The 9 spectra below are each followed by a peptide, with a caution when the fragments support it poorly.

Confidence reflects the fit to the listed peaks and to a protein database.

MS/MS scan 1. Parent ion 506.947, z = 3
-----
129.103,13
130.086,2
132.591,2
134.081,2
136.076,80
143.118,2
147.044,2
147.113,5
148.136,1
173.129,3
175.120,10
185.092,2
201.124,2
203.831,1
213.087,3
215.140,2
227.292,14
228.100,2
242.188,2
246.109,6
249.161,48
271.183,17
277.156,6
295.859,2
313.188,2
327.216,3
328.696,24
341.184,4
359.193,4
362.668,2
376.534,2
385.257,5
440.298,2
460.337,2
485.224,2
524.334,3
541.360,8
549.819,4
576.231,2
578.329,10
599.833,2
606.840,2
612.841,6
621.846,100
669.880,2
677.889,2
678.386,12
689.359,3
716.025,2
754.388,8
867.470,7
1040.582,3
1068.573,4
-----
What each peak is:
621.85	y(11)++
136.08	imm(Y)
249.16	a(2)
328.70	y(5)++
271.18	y(4)++
678.39	y(12)++
578.33	y(10)++
175.12	y(1)
541.36	y(4)
754.39	y(6)-NH3
867.47	y(7)-NH3
612.84	y(11)-H2O++
246.11	int(SGT)
277.16	b(2)
385.26	y(3)
549.82	y(9)++
359.19	int(ISGT)
173.13	int(IS-CO)
524.33	y(4)-NH3
669.88	y(12)-NH3++
215.14	int(TI)
228.10	int(SGT-H2O)
201.12	int(IS)
Best hit: YISGTILDDRPIR
P(correct): 99%
Modified residues: none; Calculated monoisotopic mass: 1517.8202 Da; Backbone bonds with an ion: 8 of 12; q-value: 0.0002

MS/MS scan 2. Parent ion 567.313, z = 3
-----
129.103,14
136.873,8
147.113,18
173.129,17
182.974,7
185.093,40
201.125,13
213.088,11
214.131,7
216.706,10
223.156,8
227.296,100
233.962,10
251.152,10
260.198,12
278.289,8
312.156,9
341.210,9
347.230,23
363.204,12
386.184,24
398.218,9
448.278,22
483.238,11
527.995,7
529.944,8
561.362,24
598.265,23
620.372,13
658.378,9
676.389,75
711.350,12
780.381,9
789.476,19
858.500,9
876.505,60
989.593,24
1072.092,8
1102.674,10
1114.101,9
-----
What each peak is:
676.39	y(6)
876.51	y(8)
185.09	a(2)
386.18	int(TFH)
989.59	y(9)
561.36	y(5)
347.23	y(3)
598.27	b(5)
448.28	y(4)
789.48	y(7)
147.11	y(1)
173.13	int(IS-CO)
129.10	y(1)-H2O
620.37	y(11)++
201.13	int(IS)
711.35	b(6)
260.20	y(2)
483.24	int(PTFH)
213.09	b(2)
1102.67	y(10)
251.15	int(HL)
658.38	y(6)-H2O
398.22	int(FHL)
858.50	y(8)-H2O
223.16	int(HL-CO)
Best hit: DPTFHLISIDLTSLK
P(correct): 99%
Modified residues: none; Calculated monoisotopic mass: 1698.9192 Da; Backbone bonds with an ion: 12 of 14; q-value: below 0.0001

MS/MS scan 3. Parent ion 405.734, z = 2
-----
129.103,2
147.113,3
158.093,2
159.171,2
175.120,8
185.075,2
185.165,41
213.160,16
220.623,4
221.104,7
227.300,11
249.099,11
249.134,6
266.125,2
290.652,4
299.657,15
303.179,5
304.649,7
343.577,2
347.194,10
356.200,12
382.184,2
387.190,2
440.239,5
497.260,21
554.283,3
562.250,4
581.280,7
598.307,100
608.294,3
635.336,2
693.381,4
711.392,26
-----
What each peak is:
598.31	y(5)
185.17	a(2)
711.39	y(6)
497.26	y(4)
213.16	b(2)
299.66	y(5)++
356.20	y(6)++
347.19	y(6)-H2O++
175.12	y(1)
581.28	y(5)-NH3
249.13	y(4)++
303.18	y(2)
440.24	y(3)
693.38	y(6)-H2O
290.65	y(5)-H2O++
266.13	int(HQ)
158.09	y(1)-NH3
Best hit: VLTGHQR
P(correct): 99%
Modified residues: none; Calculated monoisotopic mass: 809.4508 Da; Backbone bonds with an ion: 6 of 6; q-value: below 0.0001

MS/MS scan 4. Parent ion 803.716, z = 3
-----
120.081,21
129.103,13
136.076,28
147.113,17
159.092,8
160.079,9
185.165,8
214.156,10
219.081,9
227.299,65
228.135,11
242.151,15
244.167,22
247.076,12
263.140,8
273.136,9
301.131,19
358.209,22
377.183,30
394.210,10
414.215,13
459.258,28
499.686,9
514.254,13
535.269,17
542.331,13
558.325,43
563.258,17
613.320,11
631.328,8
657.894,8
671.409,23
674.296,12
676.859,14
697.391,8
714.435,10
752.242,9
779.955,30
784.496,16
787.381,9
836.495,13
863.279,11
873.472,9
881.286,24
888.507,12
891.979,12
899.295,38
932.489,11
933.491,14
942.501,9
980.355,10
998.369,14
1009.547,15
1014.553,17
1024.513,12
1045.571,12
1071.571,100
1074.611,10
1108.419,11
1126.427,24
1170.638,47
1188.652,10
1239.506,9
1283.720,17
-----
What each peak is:
1071.57	y(10)
1170.64	y(11)
558.33	y(5)
899.30	b(8)
459.26	y(4)
881.29	b(8)-H2O
1126.43	b(10)
671.41	y(6)
358.21	y(3)
244.17	y(2)
147.11	y(1)
1283.72	y(12)
1014.55	y(9)
784.50	y(7)
242.15	int(QI)
998.37	b(9)
129.10	y(1)-H2O
228.14	int(VQ)
1108.42	b(10)-H2O
214.16	int(QI-CO)
980.36	b(9)-H2O
752.24	b(7)-H2O
1239.51	b(11)
697.39	y(13)-H2O++
Best hit: MTTEC[Methylthio]GTEVQIVGDDLLVTNPK
P(correct): 99%
Modified residues: methylthio (MMTS) blocking on C5; Calculated monoisotopic mass: 2408.1273 Da; Backbone bonds with an ion: 13 of 21; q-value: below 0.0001

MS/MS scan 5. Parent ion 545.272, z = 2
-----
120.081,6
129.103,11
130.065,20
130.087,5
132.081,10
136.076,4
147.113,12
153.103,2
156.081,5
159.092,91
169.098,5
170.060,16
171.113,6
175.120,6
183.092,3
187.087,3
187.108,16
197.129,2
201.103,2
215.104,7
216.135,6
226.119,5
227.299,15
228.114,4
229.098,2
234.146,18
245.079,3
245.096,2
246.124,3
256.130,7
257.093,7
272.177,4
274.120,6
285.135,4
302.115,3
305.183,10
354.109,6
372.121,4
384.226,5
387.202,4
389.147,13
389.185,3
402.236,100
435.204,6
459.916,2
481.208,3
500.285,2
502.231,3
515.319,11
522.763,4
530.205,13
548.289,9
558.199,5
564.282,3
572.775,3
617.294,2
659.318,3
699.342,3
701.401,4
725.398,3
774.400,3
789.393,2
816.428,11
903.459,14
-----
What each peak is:
402.24	y(4)
159.09	imm(W)
234.15	y(2)
903.46	y(8)
389.15	b(3)
147.11	y(1)
515.32	y(5)
816.43	y(7)
129.10	y(1)-H2O
305.18	y(3)
256.13	int(PAS)
274.12	b(2)
216.14	y(2)-H2O
384.23	y(4)-H2O
169.10	int(PA)
130.09	y(1)-NH3
701.40	y(6)
246.12	a(2)
502.23	int(SDWI)
302.12	int(DW)
Best hit: WSDWIPASK
P(correct): 99%
Modified residues: none; Calculated monoisotopic mass: 1088.5291 Da; Backbone bonds with an ion: 8 of 8; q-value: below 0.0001

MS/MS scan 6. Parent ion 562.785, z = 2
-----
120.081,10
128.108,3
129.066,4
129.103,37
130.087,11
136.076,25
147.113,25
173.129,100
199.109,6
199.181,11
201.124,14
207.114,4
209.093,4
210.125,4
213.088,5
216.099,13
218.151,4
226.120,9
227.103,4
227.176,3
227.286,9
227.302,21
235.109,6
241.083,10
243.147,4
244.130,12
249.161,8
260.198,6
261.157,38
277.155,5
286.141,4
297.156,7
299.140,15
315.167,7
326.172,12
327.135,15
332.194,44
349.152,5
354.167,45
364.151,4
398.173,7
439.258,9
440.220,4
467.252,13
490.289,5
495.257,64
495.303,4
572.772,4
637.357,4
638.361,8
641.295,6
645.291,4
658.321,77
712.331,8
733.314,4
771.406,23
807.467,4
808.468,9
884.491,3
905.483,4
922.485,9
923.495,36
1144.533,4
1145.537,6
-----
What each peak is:
658.32	y(5)
354.17	b(3)
129.10	y(1)-H2O
147.11	y(1)
136.08	imm(Y)
771.41	y(6)
467.25	b(4)
326.17	a(3)
130.09	y(1)-NH3
120.08	imm(F)
241.08	b(2)
439.26	a(4)
641.30	y(5)-NH3
349.15	int(FNS)
213.09	a(2)
884.49	y(7)
Best hit: [Gln->pyro-Glu]-QELIFNSYK
P(correct): 98%
Modified residues: cyclisation to pyroglutamate on the N-terminus; Calculated monoisotopic mass: 1123.5550 Da; Backbone bonds with an ion: 4 of 8; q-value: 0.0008

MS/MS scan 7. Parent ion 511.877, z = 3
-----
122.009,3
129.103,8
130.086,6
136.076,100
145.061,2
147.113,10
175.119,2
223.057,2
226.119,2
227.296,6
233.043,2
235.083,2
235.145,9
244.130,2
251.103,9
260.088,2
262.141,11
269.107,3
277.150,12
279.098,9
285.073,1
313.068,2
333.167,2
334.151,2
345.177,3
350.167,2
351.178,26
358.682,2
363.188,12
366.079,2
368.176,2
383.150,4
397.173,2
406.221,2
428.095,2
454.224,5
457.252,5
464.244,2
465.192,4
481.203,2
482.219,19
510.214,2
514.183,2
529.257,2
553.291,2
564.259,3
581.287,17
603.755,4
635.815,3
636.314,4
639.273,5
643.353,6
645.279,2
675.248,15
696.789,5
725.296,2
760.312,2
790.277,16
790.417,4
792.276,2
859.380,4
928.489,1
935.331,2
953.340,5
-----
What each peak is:
136.08	imm(Y)
351.18	b(3)
482.22	b(4)
581.29	b(5)
790.28	y(6)
675.25	y(5)
363.19	y(3)
262.14	y(2)
147.11	y(1)
279.10	int(YD)
251.10	int(YD-CO)
129.10	y(1)-H2O
130.09	y(1)-NH3
454.22	a(4)
953.34	y(7)
383.15	int(NHM)
859.38	b(7)
465.19	b(4)-NH3
564.26	b(5)-NH3
269.11	int(HM)
345.18	y(3)-H2O
334.15	b(3)-NH3
553.29	a(5)
333.17	b(3)-H2O
368.18	int(HMV)
244.13	y(2)-H2O
428.10	int(DYC[Methylthio])
366.08	int(C[Methylthio]TD)
935.33	y(7)-H2O
313.07	int(YC[Methylthio])
285.07	int(YC[Methylthio]-CO)
Best hit: VNHMVYDYC[Methylthio]TDK
P(correct): 99%
Modified residues: methylthio (MMTS) blocking on C9; Calculated monoisotopic mass: 1532.6098 Da; Backbone bonds with an ion: 8 of 11; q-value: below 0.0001

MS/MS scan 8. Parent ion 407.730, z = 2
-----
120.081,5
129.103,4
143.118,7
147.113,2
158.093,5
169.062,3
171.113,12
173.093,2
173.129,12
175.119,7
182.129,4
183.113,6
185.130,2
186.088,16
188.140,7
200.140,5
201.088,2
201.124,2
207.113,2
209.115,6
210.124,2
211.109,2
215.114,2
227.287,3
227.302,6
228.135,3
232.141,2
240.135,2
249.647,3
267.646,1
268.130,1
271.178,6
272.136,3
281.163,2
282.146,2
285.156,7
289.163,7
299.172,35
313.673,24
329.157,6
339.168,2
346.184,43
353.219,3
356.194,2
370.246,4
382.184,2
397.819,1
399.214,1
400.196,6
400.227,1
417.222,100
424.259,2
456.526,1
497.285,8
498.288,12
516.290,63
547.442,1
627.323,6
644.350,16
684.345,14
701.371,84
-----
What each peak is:
417.22	y(3)
701.37	y(6)
516.29	y(4)
299.17	b(3)
186.09	int(GQ)
644.35	y(5)
684.35	y(6)-NH3
171.11	b(2)
143.12	a(2)
285.16	int(GQV)
289.16	y(2)
175.12	y(1)
400.20	y(3)-NH3
271.18	a(3)
627.32	y(5)-NH3
158.09	y(1)-NH3
200.14	int(QV-CO)
272.14	y(2)-NH3
228.14	int(QV)
356.19	int(QVQ)
282.15	b(3)-NH3
281.16	b(3)-H2O
399.21	prec-NH3++
Best hit: LGQVQNR
P(correct): 70%

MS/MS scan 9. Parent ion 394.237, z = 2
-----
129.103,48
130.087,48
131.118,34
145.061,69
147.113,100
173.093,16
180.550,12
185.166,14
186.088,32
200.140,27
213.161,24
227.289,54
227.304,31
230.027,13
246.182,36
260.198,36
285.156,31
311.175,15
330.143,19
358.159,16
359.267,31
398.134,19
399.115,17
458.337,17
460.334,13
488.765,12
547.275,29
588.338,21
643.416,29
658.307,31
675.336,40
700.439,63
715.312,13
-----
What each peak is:
147.11	y(1)
145.06	b(2)
700.44	y(7)
130.09	y(1)-NH3
129.10	y(1)-H2O
246.18	y(2)
186.09	int(GQ)
359.27	y(3)
285.16	int(GQV)
643.42	y(6)
213.16	int(VL)
330.14	b(4)
458.34	y(4)
185.17	int(VL-CO)
Best hit: SGGQVLVK
P(correct): 99%
Modified residues: none; Calculated monoisotopic mass: 786.4600 Da; Backbone bonds with an ion: 6 of 7; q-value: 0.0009

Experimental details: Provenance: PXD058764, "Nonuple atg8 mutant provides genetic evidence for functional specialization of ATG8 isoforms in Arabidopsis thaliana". Sample species: Arabidopsis thaliana. Recorded for this sample: strain: Col-0; material: seedlings, 7-day-old; extract: streptavidin pull-down of biotinylated proteins, on-bead trypsin digest. Digestion enzyme: trypsin. Note that the data were acquired on Orbitrap Exploris 480 with HCD fragmentation.